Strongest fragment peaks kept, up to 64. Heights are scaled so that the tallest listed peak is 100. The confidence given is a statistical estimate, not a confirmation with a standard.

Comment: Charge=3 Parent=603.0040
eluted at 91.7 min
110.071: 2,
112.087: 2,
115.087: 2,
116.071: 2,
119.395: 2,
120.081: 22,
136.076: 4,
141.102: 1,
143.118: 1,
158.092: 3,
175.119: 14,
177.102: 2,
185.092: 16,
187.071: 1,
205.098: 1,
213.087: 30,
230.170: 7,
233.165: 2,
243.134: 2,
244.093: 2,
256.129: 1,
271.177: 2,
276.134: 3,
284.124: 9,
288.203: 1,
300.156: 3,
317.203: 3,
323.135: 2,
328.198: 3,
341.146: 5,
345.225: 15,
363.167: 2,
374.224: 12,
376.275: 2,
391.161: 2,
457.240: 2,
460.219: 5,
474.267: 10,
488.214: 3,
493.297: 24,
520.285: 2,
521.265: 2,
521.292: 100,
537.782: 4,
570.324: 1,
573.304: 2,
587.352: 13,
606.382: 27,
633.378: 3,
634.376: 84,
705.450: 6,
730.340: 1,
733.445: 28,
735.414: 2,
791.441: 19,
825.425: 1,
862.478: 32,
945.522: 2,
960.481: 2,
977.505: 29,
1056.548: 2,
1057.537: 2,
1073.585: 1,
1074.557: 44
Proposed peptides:
* [+229.1629]-SGFIVPDAGFLEGLR (confidence 99%)
Modified residues: a TMT 6/10/11-plex tag on the N-terminus | Elemental formula: C81[13C]4H132N19[15N]O23 | Intensity explained: 93% | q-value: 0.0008 | Residues the ladder does not order: none
Annotated peaks:
110.071: 2 "unknown",
112.087: 2 "imm. R-NH3",
115.087: 2 "unknown",
116.071: 2 "unknown",
119.395: 2 "unknown",
120.081: 22 "imm. F",
136.076: 4 "unknown",
141.102: 1 "unknown",
143.118: 1 "unknown",
158.092: 3 "y1-NH3",
175.119: 14 "y1",
177.102: 2 "internal-GF-CO",
185.092: 16 "internal-PD-CO",
187.071: 1 "internal-DA",
205.098: 1 "internal-GF",
213.087: 30 "internal-PD",
230.170: 7 "cleaved tag",
233.165: 2 "unknown",
243.134: 2 "internal-LE",
244.093: 2 "internal-DAG",
256.129: 1 "unknown",
271.177: 2 "y2-NH3",
276.134: 3 "internal-AGF",
284.124: 9 "internal-PDA",
288.203: 1 "y2",
300.156: 3 "internal-LEG",
317.203: 3 "b1",
323.135: 2 "unknown",
328.198: 3 "y3-NH3",
341.146: 5 "internal-PDAG",
345.225: 15 "y3",
363.167: 2 "unknown",
374.224: 12 "b2",
376.275: 2 "unknown",
391.161: 2 "internal-DAGF",
457.240: 2 "y4-NH3",
460.219: 5 "unknown",
474.267: 10 "y4",
488.214: 3 "internal-PDAGF",
493.297: 24 "a3",
520.285: 2 "unknown",
521.265: 2 "unknown",
521.292: 100 "b3",
537.782: 4 "y10²⁺",
570.324: 1 "y5-NH3",
573.304: 2 "unknown",
587.352: 13 "y5",
606.382: 27 "a4",
633.378: 3 "unknown",
634.376: 84 "b4",
705.450: 6 "a5",
730.340: 1 "unknown",
733.445: 28 "b5",
735.414: 2 "unknown",
791.441: 19 "y7",
825.425: 1 "unknown",
862.478: 32 "y8",
945.522: 2 "b7",
960.481: 2 "y9-NH3",
977.505: 29 "y9",
1056.548: 2 "y10-H2O",
1057.537: 2 "y10-NH3",
1073.585: 1 "b9",
1074.557: 44 "y10"

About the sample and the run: Origin (species): Synechococcus elongatus PCC 7942 = FACHB-805. Sample conditions: strain: PCC 7942; time: dawn; extract: soluble supernatant fraction. Proteolysis: trypsin. For these measurements the instrument was Orbitrap Fusion Lumos and fragmentation was done by HCD.